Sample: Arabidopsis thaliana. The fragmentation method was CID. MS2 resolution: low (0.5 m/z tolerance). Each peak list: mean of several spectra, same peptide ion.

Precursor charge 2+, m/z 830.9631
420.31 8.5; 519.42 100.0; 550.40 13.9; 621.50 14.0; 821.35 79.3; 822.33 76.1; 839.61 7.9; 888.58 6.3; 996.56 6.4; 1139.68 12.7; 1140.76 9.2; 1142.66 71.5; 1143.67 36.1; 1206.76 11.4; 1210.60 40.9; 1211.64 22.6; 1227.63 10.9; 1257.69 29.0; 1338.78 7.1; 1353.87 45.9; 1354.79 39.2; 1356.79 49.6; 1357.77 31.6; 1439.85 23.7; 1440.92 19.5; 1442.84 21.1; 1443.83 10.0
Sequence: [+304.2054]-VDGMDAFAVK[+304.2054] (0.99)
Modifications: an iTRAQ 8-plex tag on the N-terminus and an iTRAQ 8-plex tag on K10 | Backbone bonds with an ion: 6 of 9 | From protein: Pyruvate dehydrogenase E1 component subunit alpha-1, mitochondrial (E1 ALPHA, P52901) | Position in protein: 254-263
Fragment matches: 420.31 (y5++) | 519.42 (b2) | 550.40 (y2) | 621.50 (y3) | 839.61 (y5) | 1142.66 (y8) | 1143.67 (y8 isotope) | 1210.60 (b9) | 1211.64 (b9 isotope) | 1257.69 (y9)